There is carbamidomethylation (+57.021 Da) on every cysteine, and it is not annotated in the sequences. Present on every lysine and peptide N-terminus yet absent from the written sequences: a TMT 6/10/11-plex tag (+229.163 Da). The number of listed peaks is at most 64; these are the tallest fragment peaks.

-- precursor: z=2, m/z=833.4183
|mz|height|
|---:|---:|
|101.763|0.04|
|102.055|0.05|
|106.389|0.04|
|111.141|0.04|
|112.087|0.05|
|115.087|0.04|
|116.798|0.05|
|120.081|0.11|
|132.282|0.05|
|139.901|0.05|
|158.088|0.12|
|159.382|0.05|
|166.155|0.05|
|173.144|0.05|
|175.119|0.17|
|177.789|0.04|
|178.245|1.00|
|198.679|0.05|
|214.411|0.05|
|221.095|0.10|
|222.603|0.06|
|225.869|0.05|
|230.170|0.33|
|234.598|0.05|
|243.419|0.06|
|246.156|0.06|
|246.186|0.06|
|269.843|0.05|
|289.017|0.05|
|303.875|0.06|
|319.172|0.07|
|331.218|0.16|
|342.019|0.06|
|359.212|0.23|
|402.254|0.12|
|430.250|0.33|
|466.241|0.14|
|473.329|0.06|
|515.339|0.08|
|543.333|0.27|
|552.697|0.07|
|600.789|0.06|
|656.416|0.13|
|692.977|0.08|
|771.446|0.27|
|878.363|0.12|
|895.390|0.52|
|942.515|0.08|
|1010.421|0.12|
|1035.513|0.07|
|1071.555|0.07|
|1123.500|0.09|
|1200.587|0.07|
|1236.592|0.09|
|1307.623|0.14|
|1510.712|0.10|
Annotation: 175.119 y1; 319.172 y3; 466.241 y4; 895.390 y8; 1010.421 y9; 1123.500 y10; 1236.592 y11; 1307.623 y12; 359.212 b1; 430.250 b2; 543.333 b3; 656.416 b4; 771.446 b5; 942.515 b7; 1071.555 b8; 1200.587 b9; 878.363 y8-NH3; 331.218 a1; 402.254 a2; 515.339 a3; 102.055 immonium E; 112.087 immonium R-NH3; 120.081 immonium F; 230.170 cleaved tag
Putative peptide: EALIDNGEEFSGR
Reliability: 99%
Chemical formula: C68[13C]4H113N18[15N]O26
Calculated monoisotopic mass: 1664.8209 Da
Matched intensity: 57%
Bonds covered: 10 of 12
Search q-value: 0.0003
Protein's organism: Homo sapiens
Observed mass: 1664.822 Da
Order not fixed by the main ion series: N6-G7, S11-G12

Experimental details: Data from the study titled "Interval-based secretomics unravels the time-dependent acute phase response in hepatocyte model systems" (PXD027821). The sample was obtained from Homo sapiens. Sample details: material: secretome (cell culture supernatant). Enzyme: trypsin. The mass spectrometer was Q Exactive.